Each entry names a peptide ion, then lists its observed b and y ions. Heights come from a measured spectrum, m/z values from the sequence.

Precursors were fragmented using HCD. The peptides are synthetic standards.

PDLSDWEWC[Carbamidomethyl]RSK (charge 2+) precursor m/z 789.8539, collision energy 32
BEGIN PEAKS
147.113(3) "y1"
213.087(100) "b2"
234.145(5) "y2"
326.171(26) "b3"
390.246(8) "y3"
413.203(7) "b4"
526.243(6) "y7++"
528.230(29) "b5"
550.277(20) "y4"
583.756(3) "y8++"
627.272(11) "y9++"
673.285(3) "b10++"
683.814(34) "y10++"
714.309(4) "b6"
716.801(2) "b11++"
736.356(45) "y5"
741.328(16) "y11++"
843.352(6) "b7"
865.398(35) "y6"
1051.478(55) "y7"
1166.505(28) "y8"
1253.537(41) "y9"
1366.621(15) "y10"
1432.595(2) "b11"
1481.648(14) "y11"
END PEAKS

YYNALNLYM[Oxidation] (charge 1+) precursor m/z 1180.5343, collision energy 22
BEGIN PEAKS
166.053(2) "y1"
327.134(1) "b2"
329.117(20) "y2"
441.177(5) "b3"
442.201(8) "y3"
512.214(17) "b4"
556.244(56) "y4"
625.298(22) "b5"
669.328(20) "y5"
739.341(37) "b6"
740.365(14) "y6"
852.425(100) "b7"
854.408(18) "y7"
1015.488(47) "b8"
1017.471(2) "y8"
END PEAKS

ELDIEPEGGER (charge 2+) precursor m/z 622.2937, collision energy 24
BEGIN PEAKS
175.119(3) "y1"
243.134(14) "b2"
322.654(5) "y6++"
358.161(20) "b3"
361.183(2) "y3"
387.175(2) "y7++"
418.204(4) "y4"
471.245(6) "b4"
501.230(1) "y9++"
547.247(1) "y5"
600.288(10) "b5"
644.300(100) "y6"
773.342(48) "y7"
886.427(9) "y8"
1001.453(24) "y9"
END PEAKS